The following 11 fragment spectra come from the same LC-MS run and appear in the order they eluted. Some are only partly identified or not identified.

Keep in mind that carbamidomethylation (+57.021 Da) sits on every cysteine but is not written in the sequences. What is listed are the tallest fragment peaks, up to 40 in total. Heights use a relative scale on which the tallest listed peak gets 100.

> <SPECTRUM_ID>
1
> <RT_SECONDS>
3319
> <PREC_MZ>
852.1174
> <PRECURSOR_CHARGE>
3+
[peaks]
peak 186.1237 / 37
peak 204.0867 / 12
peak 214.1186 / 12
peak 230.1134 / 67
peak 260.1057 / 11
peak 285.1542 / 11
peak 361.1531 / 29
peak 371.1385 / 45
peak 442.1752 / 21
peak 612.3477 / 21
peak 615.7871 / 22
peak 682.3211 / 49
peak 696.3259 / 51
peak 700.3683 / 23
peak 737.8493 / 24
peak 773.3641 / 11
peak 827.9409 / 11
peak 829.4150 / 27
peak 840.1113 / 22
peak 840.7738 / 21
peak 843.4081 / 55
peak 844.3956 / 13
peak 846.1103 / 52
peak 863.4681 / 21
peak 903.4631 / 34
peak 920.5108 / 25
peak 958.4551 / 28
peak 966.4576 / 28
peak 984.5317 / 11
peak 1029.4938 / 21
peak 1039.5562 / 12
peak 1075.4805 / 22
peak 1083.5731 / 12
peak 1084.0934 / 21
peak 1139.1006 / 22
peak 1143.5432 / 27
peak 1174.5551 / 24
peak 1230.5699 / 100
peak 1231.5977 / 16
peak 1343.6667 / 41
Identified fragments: y14++ = 827.9409; y15++ +A = 863.4681; b2+ +QM = 260.1057; b10+ = 1083.5731; y18-NH3++ = 1039.5562; y20-NH3++ = 1139.1006; b3-NH3+ = 371.1385; b4-NH3+ = 442.1752; parent-NH3+++ = 846.1103
Interpretation: QMQAQQLAALKEHQEHLIATHK via the M+1 peak 0.40; or QMQAQQLAALKEHQ(deam)EHLIATHK 0.15

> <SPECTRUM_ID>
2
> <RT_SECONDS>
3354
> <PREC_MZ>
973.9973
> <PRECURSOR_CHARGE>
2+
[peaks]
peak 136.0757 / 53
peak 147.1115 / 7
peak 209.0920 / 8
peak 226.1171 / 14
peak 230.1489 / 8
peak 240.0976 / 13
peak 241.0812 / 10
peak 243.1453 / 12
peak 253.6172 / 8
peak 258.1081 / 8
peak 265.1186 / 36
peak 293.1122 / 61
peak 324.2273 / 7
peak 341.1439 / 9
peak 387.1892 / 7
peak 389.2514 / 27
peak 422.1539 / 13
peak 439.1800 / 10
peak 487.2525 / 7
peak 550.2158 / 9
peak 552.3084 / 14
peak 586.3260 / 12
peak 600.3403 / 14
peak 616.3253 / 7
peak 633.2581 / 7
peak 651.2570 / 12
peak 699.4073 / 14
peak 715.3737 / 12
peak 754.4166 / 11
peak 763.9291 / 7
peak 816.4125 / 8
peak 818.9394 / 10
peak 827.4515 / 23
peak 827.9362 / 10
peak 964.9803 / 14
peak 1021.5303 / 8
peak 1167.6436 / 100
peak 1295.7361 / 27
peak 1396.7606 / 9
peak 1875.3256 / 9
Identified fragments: y1+ +K = 147.1115; y3+ +NK = 389.2514; y4+ +Y = 552.3084; y5+ +Y = 715.3737; y9+ = 1167.6436; y10+ +K = 1295.7361; y11+ +T = 1396.7606; y13++ +EQ = 827.4515; b2+ +YE = 293.1122; b3+ +E = 422.1539; b4+ +Q = 550.2158; b5+ +T = 651.2570; b10++ = 616.3253; y12-NH3++ = 754.4166; y13-NH3++ = 818.9394; b5-H2O+ = 633.2581; a2+ = 265.1186; parent-NH3++ = 964.9803; int(TK) = 230.1489; int(EQ-H2O) = 240.0976; int(NK) = 243.1453; int(EQ) = 258.1081; int(PLI) = 324.2273; int(EQTK) = 487.2525; imm(Y) = 136.0757
Interpretation: YEEQTKPLIEYYNKK via the M+1 peak 0.99
Bond coverage: 9 of 14 | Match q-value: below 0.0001

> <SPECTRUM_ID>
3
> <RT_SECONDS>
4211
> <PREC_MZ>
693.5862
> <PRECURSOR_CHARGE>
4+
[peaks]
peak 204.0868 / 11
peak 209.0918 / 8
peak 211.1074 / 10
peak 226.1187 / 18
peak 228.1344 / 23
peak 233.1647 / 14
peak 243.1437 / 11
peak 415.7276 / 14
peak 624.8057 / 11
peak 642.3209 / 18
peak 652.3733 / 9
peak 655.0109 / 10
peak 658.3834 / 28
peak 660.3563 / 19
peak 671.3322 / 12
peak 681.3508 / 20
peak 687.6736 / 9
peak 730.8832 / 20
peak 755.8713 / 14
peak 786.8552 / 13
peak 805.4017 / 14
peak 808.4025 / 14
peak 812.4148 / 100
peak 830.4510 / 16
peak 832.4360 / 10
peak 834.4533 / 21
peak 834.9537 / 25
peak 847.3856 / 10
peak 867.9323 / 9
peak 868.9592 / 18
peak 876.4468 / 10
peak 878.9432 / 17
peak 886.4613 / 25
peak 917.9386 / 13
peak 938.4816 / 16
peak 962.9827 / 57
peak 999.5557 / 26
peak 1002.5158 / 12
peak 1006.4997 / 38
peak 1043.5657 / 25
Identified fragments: y7+ = 830.4510; y7++ = 415.7276; y9+ +TA = 1002.5158; y14++ = 755.8713; y15++ +V = 805.4017; y16++ +F = 878.9432; y18++ +PA = 962.9827; y18+++ = 642.3209; y19++ +S = 1006.4997; y19+++ = 671.3322
Interpretation: AIADDCLSPAFVANHADTAPNSTQRK via the M+1 peak 0.90
Bond coverage: 7 of 25 | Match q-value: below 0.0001

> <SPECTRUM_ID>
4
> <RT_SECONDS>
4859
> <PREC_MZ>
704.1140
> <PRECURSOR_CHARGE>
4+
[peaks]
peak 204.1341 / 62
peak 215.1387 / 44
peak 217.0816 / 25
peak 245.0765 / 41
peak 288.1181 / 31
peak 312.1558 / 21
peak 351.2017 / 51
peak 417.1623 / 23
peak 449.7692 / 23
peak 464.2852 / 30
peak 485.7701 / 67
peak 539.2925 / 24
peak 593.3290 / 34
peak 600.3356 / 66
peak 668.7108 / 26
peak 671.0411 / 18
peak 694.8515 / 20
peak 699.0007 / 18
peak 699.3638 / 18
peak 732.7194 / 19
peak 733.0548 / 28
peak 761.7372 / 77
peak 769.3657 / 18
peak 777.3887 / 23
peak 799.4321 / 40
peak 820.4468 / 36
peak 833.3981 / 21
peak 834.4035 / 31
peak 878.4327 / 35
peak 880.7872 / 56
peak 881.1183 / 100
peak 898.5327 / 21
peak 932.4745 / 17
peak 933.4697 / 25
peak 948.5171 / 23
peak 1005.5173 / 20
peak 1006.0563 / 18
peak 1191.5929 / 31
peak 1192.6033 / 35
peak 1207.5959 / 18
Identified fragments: y5+ = 600.3356; y8++ +VRD = 485.7701; y21+++ = 732.7194; y22+++ +S = 761.7372; y23+++ +I = 799.4321; y25+++ +DE = 880.7872; b3+ +TAD = 288.1181; b4+ +E = 417.1623; y21+++ isotope = 733.0548; y25+++ isotope = 881.1183
Interpretation: TADEISGETGNKVIAVAADVRDPEQVK via the M+1 peak 0.85
Bond coverage: 7 of 26 | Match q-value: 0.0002

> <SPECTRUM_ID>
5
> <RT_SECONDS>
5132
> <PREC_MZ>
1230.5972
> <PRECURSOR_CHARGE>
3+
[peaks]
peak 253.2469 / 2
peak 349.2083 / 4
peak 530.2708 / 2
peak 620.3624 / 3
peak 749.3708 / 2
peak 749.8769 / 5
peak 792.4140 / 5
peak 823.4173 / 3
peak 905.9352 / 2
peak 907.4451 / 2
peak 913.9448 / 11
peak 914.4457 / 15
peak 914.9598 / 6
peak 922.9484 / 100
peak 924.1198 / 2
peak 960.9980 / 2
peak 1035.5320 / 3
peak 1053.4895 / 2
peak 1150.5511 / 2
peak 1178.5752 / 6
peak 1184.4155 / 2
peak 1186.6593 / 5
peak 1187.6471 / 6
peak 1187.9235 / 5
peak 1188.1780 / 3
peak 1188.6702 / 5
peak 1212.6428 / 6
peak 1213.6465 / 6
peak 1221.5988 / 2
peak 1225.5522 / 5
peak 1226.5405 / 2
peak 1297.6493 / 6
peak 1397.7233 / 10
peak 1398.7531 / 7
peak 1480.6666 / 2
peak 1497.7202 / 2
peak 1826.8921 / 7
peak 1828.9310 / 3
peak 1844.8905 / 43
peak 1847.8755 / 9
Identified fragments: -
Interpretation: unassigned

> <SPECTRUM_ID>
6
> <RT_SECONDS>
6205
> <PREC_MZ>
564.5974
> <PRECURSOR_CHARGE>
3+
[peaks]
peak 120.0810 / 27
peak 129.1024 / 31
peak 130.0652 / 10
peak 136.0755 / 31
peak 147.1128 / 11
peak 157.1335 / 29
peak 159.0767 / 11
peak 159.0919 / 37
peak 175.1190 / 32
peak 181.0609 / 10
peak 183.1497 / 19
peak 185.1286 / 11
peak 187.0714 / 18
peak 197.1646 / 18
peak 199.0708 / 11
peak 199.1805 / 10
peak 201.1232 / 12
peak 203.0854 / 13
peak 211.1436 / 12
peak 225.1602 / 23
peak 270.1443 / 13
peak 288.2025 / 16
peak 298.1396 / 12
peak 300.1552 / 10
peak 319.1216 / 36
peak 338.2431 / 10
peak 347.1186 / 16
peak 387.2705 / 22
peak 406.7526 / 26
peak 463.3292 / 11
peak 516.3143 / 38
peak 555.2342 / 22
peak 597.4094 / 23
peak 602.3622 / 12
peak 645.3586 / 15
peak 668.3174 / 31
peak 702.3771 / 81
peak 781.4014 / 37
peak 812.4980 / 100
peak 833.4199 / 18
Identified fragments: y1+ +R = 175.1190; y2+ +L = 288.2025; y3+ +V = 387.2705; y4+ +E = 516.3143; y5+ +E = 645.3586; y6+ +G = 702.3771; y7+ +M = 833.4199; b2+ +AI = 185.1286; a2+ = 157.1335; imm(W) = 159.0919
Interpretation: AIWGDGEEMGEEVLR via the M+1 peak 0.99
Bond coverage: 8 of 14 | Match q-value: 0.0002

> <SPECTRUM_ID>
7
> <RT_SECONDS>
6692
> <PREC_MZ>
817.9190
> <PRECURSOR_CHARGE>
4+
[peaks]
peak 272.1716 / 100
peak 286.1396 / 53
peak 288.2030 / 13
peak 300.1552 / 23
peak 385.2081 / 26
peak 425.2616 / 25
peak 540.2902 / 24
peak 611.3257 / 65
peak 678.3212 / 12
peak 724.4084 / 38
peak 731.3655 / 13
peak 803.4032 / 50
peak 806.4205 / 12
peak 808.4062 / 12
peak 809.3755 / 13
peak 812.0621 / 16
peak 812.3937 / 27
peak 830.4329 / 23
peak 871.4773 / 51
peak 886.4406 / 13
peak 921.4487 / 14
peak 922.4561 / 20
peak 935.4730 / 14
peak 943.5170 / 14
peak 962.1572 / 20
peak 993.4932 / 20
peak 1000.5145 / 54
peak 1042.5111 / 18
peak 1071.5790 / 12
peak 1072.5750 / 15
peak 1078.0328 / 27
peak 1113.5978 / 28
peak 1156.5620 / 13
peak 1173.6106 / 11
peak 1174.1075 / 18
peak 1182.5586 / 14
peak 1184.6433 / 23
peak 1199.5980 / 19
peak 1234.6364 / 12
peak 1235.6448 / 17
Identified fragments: y3+ +LHR = 425.2616; y4+ +D = 540.2902; y5+ +A = 611.3257; y6+ +L = 724.4084; y7+ +F = 871.4773; y8+ +E = 1000.5145; y9+ +L = 1113.5978; y10+ +A = 1184.6433; y20++ = 1173.6106; b3+ +GVE = 286.1396; b4+ +V = 385.2081; b9+ = 922.4561; b19++ = 1042.5111; b20++ +A = 1078.0328; b24+++ = 886.4406; int(LAD) = 300.1552; y20++ isotope = 1174.1075
Interpretation: GVEVVSDVHPDHAHILSYQALEFLADLHR via the M+1 peak 0.90
Bond coverage: 11 of 28 | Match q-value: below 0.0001

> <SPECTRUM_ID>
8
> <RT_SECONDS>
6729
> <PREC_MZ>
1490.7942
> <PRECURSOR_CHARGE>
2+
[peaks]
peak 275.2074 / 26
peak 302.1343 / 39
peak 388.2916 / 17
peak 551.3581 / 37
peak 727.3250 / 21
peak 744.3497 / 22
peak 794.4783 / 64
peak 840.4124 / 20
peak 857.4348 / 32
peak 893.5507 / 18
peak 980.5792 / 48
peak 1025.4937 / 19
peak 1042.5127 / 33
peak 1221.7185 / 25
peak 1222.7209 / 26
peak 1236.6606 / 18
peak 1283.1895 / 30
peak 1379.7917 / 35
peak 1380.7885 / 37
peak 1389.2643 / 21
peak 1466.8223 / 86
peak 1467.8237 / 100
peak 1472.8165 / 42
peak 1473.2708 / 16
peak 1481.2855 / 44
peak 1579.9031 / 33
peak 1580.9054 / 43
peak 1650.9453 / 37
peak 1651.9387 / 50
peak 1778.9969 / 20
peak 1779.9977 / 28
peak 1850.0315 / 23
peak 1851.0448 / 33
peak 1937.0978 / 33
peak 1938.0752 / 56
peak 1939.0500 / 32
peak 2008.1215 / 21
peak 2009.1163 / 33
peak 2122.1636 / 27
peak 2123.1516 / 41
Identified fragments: y2+ +KK = 275.2074; y3+ +L = 388.2916; y4+ +Y = 551.3581; y7+ +GSV = 794.4783; y8+ +V = 893.5507; y9+ +S = 980.5792; y12+ +GAL = 1221.7185; y14+ +GT = 1379.7917; y15+ +S = 1466.8223; y16+ +I = 1579.9031; y17+ +A = 1650.9453; y18+ +Q = 1778.9969; y19+ +A = 1850.0315; y21+ +AS = 2008.1215; y22+ +N = 2122.1636; b3+ +SDV = 302.1343; b7+ = 744.3497; b8+ +L = 857.4348; b10+ +NA = 1042.5127; b7-NH3+ = 727.3250; b8-NH3+ = 840.4124; b10-NH3+ = 1025.4937; parent-NH3++ = 1481.2855; y12+ isotope = 1222.7209; y14+ isotope = 1380.7885; y15+ isotope = 1467.8237; y16+ isotope = 1580.9054; y17+ isotope = 1651.9387; y18+ isotope = 1779.9977; y19+ isotope = 1851.0448; y21+ isotope = 2009.1163; y22+ isotope = 2123.1516
Interpretation: SDVITNNLNASAQAISGTGALSVGSVYLKK via the M+2 peak 0.90; or SDVITNNLNASAQ(deam)AISGTGALSVGSVYLKK via the M+1 peak 0.05
Bond coverage: 18 of 29 | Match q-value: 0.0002

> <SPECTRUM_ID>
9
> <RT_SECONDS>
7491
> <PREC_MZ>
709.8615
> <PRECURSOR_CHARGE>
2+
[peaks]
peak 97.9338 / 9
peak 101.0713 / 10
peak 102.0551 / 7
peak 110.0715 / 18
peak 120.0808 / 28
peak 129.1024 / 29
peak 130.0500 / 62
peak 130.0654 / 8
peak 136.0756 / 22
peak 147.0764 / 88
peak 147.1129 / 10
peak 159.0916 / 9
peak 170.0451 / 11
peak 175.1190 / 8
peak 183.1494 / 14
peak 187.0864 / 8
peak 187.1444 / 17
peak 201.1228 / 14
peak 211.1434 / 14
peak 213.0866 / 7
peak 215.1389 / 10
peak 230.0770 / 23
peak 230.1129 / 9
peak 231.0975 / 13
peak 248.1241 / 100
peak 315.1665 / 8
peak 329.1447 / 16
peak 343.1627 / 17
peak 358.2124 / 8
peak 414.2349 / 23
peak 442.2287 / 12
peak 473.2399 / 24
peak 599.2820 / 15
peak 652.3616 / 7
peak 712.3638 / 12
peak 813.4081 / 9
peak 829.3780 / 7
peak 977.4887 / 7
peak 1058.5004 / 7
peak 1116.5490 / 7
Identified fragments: y1+ +Q = 147.0764; y2+ +T = 248.1241; y9+ = 977.4887; b3+ +VN(deam)N = 329.1447; b4+ +I = 442.2287; b6+ +PI = 652.3616; b10+ = 1058.5004; y1-NH3+ = 130.0500; y2-H2O+ = 230.1129; y2-NH3+ = 231.0975; a4+ = 414.2349; int(IP-CO) = 183.1494; int(IT-CO) = 187.1444; int(SI) = 201.1228; int(IP) = 211.1434; int(IT) = 215.1389; int(N(deam)N) = 230.0770; int(N(deam)NI) = 343.1627; int(PIF) = 358.2124; int(PIFD) = 473.2399; imm(Q) = 101.0713; imm(F) = 120.0808
Interpretation: VN(deam)NIPIFDGSITQ 0.55; or VNN(deam)IPIFDGSITQ 0.45

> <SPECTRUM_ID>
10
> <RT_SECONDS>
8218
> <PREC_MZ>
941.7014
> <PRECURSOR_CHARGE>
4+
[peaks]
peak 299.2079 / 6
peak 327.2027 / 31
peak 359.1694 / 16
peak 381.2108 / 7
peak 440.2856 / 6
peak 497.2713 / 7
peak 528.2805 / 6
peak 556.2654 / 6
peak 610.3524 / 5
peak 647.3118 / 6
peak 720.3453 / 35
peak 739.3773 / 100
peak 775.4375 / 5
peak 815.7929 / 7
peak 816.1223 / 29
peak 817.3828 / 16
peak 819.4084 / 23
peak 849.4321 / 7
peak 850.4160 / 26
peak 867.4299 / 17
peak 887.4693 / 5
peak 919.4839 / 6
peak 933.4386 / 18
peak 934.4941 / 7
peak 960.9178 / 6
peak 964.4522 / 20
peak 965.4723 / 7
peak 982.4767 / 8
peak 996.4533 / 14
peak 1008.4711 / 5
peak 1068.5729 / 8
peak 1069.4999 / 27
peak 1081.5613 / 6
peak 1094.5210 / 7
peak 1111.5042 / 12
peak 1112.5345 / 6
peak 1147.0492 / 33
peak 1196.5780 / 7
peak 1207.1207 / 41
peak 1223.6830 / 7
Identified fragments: y3+ +FSK = 381.2108; y4+ +F = 528.2805; y6+ +PN = 739.3773; y7+ +Q = 867.4299; y10+ +ESL = 1196.5780; b4+ = 327.2027; b5+ +I = 440.2856; b8+ +FST = 775.4375; y7-H2O+ = 849.4321; y7-NH3+ = 850.4160; y19-NH3++ = 1111.5042; a4+ = 299.2079; int(PNF) = 359.1694
Interpretation: LAAAIFSTPPSSTYDEALNHFEMAESLQPNFFSK via the M+3 peak 0.45; or LAAAIFSTPPSSTYDEALN(deam)HFEMAESLQPNFFSK via the M+2 peak 0.15

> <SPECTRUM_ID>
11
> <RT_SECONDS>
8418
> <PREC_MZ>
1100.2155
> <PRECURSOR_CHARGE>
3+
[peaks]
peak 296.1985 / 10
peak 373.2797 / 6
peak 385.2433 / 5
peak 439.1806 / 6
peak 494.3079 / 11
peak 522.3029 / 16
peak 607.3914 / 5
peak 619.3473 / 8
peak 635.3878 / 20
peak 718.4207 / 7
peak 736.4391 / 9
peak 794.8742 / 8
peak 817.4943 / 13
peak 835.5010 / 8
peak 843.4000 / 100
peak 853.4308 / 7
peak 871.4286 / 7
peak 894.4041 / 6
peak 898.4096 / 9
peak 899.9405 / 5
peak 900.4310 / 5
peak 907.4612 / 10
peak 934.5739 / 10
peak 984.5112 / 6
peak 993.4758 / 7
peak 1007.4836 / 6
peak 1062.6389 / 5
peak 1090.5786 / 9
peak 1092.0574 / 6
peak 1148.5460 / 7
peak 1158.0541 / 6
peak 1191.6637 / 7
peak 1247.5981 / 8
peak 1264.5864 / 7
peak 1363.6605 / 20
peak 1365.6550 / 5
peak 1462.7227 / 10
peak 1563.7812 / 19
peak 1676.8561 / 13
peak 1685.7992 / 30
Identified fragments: y7+ = 898.4096; y9+ +HL = 1148.5460; y10+ +V = 1247.5981; y13++ +PED = 794.8742; y14+ +P = 1685.7992; y14++ = 843.4000; y15++ +I = 899.9405; b4+ = 385.2433; b8+ = 871.4286; b9+ +I = 984.5112; y8-H2O+ = 993.4758; b3-H2O+ = 296.1985; b8-H2O+ = 853.4308; int(PPED) = 439.1806
Interpretation: VTIAEVEEIIESGEIPPEDVHLSCVYVDR via the M+1 peak 0.90
Bond coverage: 9 of 28 | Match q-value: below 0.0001

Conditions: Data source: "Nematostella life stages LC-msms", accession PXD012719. The analysed material came from Nematostella vectensis. Digest: trypsin. Note that the data were acquired on Q Exactive with HCD fragmentation.